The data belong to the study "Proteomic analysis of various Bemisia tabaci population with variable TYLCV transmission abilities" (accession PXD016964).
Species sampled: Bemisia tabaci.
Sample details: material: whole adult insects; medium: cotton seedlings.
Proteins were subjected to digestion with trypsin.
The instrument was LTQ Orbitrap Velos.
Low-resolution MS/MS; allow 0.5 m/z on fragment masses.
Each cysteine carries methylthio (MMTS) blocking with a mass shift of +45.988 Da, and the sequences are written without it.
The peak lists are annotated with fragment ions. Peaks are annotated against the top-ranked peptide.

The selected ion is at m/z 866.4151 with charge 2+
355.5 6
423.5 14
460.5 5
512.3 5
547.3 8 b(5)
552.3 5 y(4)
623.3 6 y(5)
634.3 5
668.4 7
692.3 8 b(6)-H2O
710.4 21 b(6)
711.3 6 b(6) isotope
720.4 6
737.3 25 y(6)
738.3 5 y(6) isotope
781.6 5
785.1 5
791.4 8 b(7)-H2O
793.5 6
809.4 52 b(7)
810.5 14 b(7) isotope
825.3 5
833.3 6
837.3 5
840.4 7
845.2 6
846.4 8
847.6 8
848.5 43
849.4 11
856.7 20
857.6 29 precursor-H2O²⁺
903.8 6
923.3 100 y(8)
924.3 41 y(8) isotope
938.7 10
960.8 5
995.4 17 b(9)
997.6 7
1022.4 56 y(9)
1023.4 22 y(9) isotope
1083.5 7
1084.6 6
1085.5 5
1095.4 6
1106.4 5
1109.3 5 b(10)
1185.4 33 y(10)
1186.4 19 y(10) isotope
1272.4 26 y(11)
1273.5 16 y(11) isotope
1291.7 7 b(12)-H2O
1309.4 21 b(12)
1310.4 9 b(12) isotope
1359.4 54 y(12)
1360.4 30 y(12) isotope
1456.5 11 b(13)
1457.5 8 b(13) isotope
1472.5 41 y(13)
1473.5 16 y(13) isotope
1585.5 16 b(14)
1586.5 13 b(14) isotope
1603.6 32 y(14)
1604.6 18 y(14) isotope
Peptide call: KMISSYVGENAEFEK, 0.99
Formula: C76H118N18O26S
Monoisotopic mass: 1730.8185 Da
Backbone bonds with an ion: 13 of 14
Protein match: Succinyl-CoA:3-ketoacid-coenzyme A transferase (BEMITA_LOCUS3301, A0A9P0EY05)
Residues: 135-149
Taxon: Bemisia tabaci
Precursor neutral mass: 1730.816 Da
Order not shown by the fragments: G8-E9